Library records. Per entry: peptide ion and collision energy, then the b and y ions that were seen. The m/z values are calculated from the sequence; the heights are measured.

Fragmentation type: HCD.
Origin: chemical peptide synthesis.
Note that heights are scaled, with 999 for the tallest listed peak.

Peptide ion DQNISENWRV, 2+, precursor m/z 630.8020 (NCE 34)
118.086[40] = y1+
244.093[999] = b2+
274.187[120] = y2+
358.136[539] = b3+
460.267[90] = y3+
471.220[50] = b4+
574.310[170] = y4+
703.352[150] = y5+
790.384[859] = y6+
903.468[170] = y7+
1017.511[280] = y8+

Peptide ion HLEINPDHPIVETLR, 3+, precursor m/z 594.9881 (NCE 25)
251.150[500] = b2+
414.253[666] = y7++
478.733[999] = b8++
482.782[333] = y8++
588.822[166] = y10++
607.320[166] = b5+
617.362[166] = y5+
766.907[833] = y13++
819.400[500] = b7+
823.449[500] = y14++
827.499[999] = y7+
956.458[166] = b8+

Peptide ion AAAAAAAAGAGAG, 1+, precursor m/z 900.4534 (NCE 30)
143.081[20] = b2+
204.098[20] = y3+
214.119[130] = b3+
275.135[10] = y4+
285.156[330] = b4+
332.156[40] = y5+
356.193[619] = b5+
403.194[60] = y6+
427.230[999] = b6+
474.231[70] = y7+
498.267[879] = b7+
545.268[30] = y8+
569.304[220] = b8+
616.305[10] = y9+
626.326[440] = b9+
697.363[110] = b10+
754.384[150] = b11+
825.421[30] = b12+

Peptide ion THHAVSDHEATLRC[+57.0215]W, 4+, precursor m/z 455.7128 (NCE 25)
188.590[80] = b3++
205.097[80] = y1+
224.109[120] = b4++
239.114[280] = b2+
273.643[160] = b5++
295.804[200] = b8+++
338.818[999] = b9+++
362.497[599] = b10+++
365.128[120] = y2+
368.184[80] = y5++
374.672[80] = b7++
376.173[360] = b3+
396.179[80] = b11+++
396.514[40] = y9+++
443.202[599] = b8++
447.210[400] = b4+
485.908[80] = b13+++
507.723[240] = b9++
521.229[360] = y3+
527.912[120] = y13+++
536.753[120] = y8++
539.251[160] = b14+++
543.242[200] = b10++
573.599[400] = y14+++
593.765[120] = b11++
594.267[120] = y9++
634.313[360] = y4+
637.783[719] = y10++
687.317[160] = y11++
722.836[80] = y12++
735.361[599] = y5+
748.337[120] = b7+
806.398[440] = y6+
935.440[120] = y7+

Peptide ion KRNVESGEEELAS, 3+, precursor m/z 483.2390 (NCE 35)
106.050[729] = y1+
177.087[400] = y2+
285.203[20] = b2+
314.182[20] = b5++
357.698[20] = b6++
386.209[40] = b7++
399.246[10] = b3+
450.730[210] = b8++
498.315[30] = b4+
515.252[450] = b9++
548.256[10] = y5+
579.773[999] = b10++
627.357[80] = b5+
636.315[180] = b11++
671.833[20] = b12++
714.389[20] = b6+
771.411[20] = b7+
900.453[50] = b8+
1029.496[30] = b9+

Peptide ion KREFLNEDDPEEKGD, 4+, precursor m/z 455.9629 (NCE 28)
134.045[50] = y1+
285.203[10] = b2+
319.161[80] = y3+
337.653[509] = y6++
337.703[20] = b5++
394.724[50] = b6++
395.167[20] = y7++
414.246[10] = b3+
448.204[260] = y4+
459.246[170] = b7++
516.759[380] = b8++
561.314[10] = b4+
574.273[999] = b9++
577.246[140] = y5+
622.799[90] = b10++
674.299[120] = y6+
674.398[40] = b5+
788.441[20] = b6+

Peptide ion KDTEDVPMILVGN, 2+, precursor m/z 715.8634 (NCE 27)
133.061[300] = y1+
190.082[440] = y2+
244.129[30] = b2+
289.151[460] = y3+
393.187[100] = b7++
402.235[260] = y4+
458.708[80] = b8++
474.219[40] = b4+
515.250[549] = b9++
515.319[40] = y5+
571.792[539] = b10++
589.246[70] = b5+
621.326[70] = b11++
649.837[30] = b12++
688.315[659] = b6+
743.412[350] = y7+
785.368[10] = b7+
842.480[10] = y8+
916.408[490] = b8+
1029.492[999] = b9+
1142.576[849] = b10+
1241.645[180] = b11+
1298.666[50] = b12+

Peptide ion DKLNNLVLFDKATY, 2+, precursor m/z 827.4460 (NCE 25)
182.081[70] = y1+
244.129[270] = b2+
283.129[210] = y2+
354.166[60] = y3+
357.213[140] = b3+
471.256[90] = b4+
482.261[220] = y4+
585.299[60] = b5+
597.288[220] = y5+
650.867[40] = b11++
686.385[749] = b12++
698.383[200] = b6+
705.885[10] = y12++
736.909[999] = b13++
744.356[290] = y6+
769.932[210] = y13++
797.452[420] = b7+
857.440[450] = y7+
910.536[250] = b8+
956.509[230] = y8+
1057.604[150] = b9+
1069.593[60] = y9+
1172.631[140] = b10+
1183.636[60] = y10+
1297.679[80] = y11+
1300.726[50] = b11+
1371.763[40] = b12+
1410.763[50] = y12+

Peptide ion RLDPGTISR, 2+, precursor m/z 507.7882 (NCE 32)
175.119[120] = y1+
262.151[10] = y2+
270.192[20] = b2+
385.219[929] = b3+
539.294[20] = b5+
630.357[999] = y6+
640.341[70] = b6+
745.384[30] = y7+
753.425[40] = b7+
840.457[30] = b8+
858.468[40] = y8+

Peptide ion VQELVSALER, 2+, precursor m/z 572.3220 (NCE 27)
175.119[30] = y1+
228.134[480] = b2+
304.162[20] = y2+
357.177[240] = b3+
417.246[40] = y3+
470.261[120] = b4+
488.283[60] = y4+
522.788[60] = y9++
569.329[30] = b5+
575.315[420] = y5+
674.383[360] = y6+
787.467[320] = y7+
916.510[999] = y8+
1044.568[20] = y9+

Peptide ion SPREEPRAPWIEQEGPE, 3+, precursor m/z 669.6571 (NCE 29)
148.060[20] = y1+
185.092[20] = b2+
245.113[839] = y2+
302.135[270] = y3+
426.720[20] = b7++
431.177[40] = y4+
462.238[20] = b8++
470.236[10] = b4+
559.236[10] = y5+
599.278[110] = b5+
603.804[140] = b10++
660.346[260] = b11++
724.868[350] = b12++
788.897[290] = b13++
853.418[599] = b14++
881.929[999] = b15++

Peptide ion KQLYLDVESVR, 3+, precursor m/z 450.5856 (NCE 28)
175.119[140] = y1+
245.635[10] = y4++
257.161[40] = b2+
274.187[50] = y2+
295.169[100] = y5++
323.700[10] = b5++
361.219[589] = y3+
370.245[120] = b3+
381.213[50] = b6++
490.262[999] = y4+
533.308[410] = b4+
589.330[250] = y5+
646.392[120] = b5+
704.357[260] = y6+
761.419[490] = b6+
817.441[10] = y7+
860.488[70] = b7+

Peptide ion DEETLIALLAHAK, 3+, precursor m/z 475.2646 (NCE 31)
147.113[190] = y1+
218.150[50] = y2+
245.077[609] = b2+
326.711[100] = y6++
355.209[210] = y3+
374.119[160] = b3+
418.771[190] = y8++
426.246[470] = y4+
475.167[150] = b4+
475.313[519] = y9++
539.330[669] = y5+
588.251[110] = b5+
652.414[500] = y6+
701.335[110] = b6+
723.451[999] = y7+
836.535[470] = y8+
949.619[80] = y9+

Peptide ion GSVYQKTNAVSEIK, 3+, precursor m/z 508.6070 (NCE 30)
145.061[100] = b2+
147.113[170] = y1+
244.129[60] = b3+
260.197[220] = y2+
288.174[10] = y5++
389.239[30] = y3+
476.271[310] = y4+
495.285[200] = y9++
559.314[150] = y10++
575.340[180] = y5+
640.846[999] = y11++
646.377[110] = y6+
690.380[210] = y12++
760.420[120] = y7+
861.468[310] = y8+
949.474[20] = b9+
989.563[280] = y9+
1117.621[10] = y10+